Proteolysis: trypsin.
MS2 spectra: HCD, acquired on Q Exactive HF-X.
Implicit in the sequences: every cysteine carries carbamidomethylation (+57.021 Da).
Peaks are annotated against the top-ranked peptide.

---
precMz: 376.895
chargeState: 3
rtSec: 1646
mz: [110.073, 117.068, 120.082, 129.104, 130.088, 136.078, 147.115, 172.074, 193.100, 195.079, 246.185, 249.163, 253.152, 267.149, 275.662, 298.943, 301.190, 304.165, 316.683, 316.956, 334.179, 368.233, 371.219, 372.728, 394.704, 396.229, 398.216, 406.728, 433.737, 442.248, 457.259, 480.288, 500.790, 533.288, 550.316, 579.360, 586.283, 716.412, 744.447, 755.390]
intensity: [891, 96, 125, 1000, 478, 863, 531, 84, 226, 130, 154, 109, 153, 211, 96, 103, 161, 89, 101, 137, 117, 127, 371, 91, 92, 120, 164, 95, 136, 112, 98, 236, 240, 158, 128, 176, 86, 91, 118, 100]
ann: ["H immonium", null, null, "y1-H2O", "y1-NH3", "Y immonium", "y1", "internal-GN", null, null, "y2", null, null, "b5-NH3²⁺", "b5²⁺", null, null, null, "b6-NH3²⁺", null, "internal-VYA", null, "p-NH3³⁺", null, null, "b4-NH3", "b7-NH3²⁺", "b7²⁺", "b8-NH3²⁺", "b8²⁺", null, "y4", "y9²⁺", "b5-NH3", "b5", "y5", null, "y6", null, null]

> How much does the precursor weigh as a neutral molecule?
The neutral mass is 1127.663 Da, from (m/z − 1.00728) × 3.

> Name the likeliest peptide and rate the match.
{"KGNIHVYAVK": "99%"}